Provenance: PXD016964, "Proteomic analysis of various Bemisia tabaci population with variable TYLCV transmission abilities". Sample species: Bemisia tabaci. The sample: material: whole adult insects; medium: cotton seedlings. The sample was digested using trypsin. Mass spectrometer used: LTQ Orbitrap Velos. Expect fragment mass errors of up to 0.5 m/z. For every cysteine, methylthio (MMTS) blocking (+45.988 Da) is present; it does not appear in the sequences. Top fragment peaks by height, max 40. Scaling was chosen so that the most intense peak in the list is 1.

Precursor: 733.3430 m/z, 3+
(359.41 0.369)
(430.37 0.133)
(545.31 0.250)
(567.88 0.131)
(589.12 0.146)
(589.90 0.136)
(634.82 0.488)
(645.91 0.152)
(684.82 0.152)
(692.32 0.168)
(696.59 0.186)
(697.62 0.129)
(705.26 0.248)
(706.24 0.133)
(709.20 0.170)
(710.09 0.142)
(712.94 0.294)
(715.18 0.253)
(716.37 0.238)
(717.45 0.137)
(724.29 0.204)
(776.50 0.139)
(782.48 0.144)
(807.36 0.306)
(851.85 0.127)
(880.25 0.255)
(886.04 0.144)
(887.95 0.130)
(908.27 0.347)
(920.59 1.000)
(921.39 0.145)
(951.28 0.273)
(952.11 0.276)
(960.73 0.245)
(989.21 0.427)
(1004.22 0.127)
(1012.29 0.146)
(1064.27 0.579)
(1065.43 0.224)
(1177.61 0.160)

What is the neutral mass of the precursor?
2197.007 Da, obtained as 3 × (m/z − 1.00728).

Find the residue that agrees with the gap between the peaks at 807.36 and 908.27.
The spacing comes out at 100.91. That corresponds to threonine (T), residue mass 101.05.

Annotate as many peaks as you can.
359.41 -> y3 +PSR, 430.37 -> y4 +A, 545.31 -> y5 +D, 692.32 -> y6 +F, 807.36 -> y7 +D, 908.27 -> y8 +T, 567.88 -> y10++ +LL, 960.73 -> y17++, 880.25 -> b7, 951.28 -> b8 +A, 1064.27 -> b9 +I, 1177.61 -> b10 +L, 589.12 -> b10++, 645.91 -> b11++ +L, 696.59 -> b12++ +T, 920.59 -> b16++, 1012.29 -> b18++ +PS, 715.18 -> b6-H2O, 705.26 -> a6, 1065.43 -> b9 M+1

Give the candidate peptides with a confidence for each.
  CEPDELFAILLTDFDAPSR: 0.99

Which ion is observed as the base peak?
m/z 920.59 is identified as b16++, representing the first 16 residues (CEPDELFAILLTDFDA), charge 2+.

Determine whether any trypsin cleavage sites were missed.
No, none.